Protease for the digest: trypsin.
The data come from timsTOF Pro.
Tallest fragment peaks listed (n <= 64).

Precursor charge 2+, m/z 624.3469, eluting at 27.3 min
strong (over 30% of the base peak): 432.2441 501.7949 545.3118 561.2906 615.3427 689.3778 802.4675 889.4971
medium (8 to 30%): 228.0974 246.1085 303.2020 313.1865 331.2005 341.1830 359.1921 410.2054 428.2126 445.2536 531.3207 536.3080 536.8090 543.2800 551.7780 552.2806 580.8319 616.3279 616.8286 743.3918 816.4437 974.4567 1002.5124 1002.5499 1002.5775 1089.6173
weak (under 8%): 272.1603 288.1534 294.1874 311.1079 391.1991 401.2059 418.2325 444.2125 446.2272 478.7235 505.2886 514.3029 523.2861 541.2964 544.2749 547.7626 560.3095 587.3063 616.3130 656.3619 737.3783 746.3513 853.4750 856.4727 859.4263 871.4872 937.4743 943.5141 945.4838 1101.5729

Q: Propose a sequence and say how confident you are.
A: SASLSLKEEGVK
Assignment confidence: 99%
Other contenders: -

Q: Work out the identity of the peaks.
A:
ion	m/z
y10++	545.31
y8	889.50
y7	802.47
y6	689.38
precursor-H2O++	615.34
y5	561.29
y9++	501.79
y4	432.24
y11++	580.83
y10	1089.62
y5-H2O	543.28
y8++	445.25
b4-H2O	341.18
b3	246.11
y3	303.20
b5-H2O	428.21
b10	1002.51
b4	359.19
y10-H2O++ M+1	536.81
y9	1002.58
b8	816.44
y10-H2O++	536.31
b3-H2O	228.10
y8-H2O	871.49
b5	446.23
int(SLS)	288.15
b9	945.48
b11	1101.57
a5	418.23
int(ASL)	272.16
b6-H2O	541.30